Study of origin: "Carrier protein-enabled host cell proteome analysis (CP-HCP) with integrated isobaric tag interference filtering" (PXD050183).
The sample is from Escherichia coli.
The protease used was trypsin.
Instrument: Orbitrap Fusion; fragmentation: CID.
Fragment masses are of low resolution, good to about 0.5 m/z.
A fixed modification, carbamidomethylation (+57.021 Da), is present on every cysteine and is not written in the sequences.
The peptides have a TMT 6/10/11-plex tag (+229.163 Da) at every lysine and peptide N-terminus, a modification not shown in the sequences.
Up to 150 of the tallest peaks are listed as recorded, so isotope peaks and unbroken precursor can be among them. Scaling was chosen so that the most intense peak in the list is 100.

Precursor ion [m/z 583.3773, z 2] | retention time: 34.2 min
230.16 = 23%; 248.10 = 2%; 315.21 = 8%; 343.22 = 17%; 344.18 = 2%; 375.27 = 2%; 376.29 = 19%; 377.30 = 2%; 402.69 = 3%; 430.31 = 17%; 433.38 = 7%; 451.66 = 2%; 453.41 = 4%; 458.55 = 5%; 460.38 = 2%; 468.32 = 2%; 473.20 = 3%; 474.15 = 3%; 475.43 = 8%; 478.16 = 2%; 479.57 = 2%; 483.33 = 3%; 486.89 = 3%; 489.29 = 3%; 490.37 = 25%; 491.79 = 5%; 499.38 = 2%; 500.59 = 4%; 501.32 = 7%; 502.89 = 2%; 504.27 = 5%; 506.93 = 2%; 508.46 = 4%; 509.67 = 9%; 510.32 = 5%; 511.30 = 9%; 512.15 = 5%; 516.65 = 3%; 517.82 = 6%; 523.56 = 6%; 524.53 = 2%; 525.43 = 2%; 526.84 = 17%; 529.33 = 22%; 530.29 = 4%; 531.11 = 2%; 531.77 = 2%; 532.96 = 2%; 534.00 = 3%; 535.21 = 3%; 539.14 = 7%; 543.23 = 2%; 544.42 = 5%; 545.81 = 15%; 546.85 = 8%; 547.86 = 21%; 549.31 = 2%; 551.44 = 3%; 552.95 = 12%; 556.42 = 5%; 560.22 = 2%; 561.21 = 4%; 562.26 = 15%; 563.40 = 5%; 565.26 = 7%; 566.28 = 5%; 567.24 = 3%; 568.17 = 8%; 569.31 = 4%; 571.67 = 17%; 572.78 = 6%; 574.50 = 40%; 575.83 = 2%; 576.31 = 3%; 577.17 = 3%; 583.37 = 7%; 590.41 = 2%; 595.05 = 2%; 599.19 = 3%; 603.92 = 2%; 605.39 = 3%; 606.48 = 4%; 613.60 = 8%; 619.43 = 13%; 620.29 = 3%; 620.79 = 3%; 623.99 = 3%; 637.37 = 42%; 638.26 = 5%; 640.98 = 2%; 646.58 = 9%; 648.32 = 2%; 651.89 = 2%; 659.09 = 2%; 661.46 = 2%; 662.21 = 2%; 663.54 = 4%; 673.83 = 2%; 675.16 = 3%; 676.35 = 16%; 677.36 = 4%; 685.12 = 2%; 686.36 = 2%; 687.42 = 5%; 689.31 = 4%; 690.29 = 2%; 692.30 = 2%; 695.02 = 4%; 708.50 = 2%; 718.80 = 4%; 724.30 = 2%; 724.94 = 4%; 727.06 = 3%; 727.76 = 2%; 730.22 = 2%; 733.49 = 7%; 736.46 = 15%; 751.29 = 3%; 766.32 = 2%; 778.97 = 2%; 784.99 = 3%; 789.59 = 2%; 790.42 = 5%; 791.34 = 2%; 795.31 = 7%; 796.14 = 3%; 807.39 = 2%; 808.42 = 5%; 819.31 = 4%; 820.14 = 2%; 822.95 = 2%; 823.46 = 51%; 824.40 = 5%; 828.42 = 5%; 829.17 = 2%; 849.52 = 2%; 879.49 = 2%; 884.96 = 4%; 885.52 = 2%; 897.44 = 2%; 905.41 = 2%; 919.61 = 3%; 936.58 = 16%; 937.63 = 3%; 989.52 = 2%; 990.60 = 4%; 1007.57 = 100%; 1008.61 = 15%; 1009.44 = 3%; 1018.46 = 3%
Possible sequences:
  LSVFGGK [near certain]
Modified residues: only the fixed ones; Elemental formula: C49[13C]8H94N10[15N]2O13; Share of listed intensity explained: 33%; Cleavages seen: 6 of 6; Protein: Aerobic glycerol-3-phosphate dehydrogenase (glpD, P13035); Position in protein: 348-354; Taxon: Escherichia coli; Precursor neutral mass: 1164.740 Da; Cleavage: one end was not made by the enzyme; Order not shown by the fragments: none
Annotation:
- 376.29: y1
- 433.38: y2
- 490.37: y3
- 637.37: y4
- 736.46: y5
- 823.46: y6
- 343.22: b1
- 430.31: b2
- 529.33: b3
- 676.35: b4
- 733.49: b5
- 790.42: b6
- 511.30: b3-H2O
- 315.21: a1
- 501.32: a3
- 574.50: prec-H2O^2+
- 377.30: y1 isotope
- 530.29: b3 isotope
- 638.26: y4 isotope
- 677.36: b4 isotope
- 791.34: b6 isotope
- 824.40: y6 isotope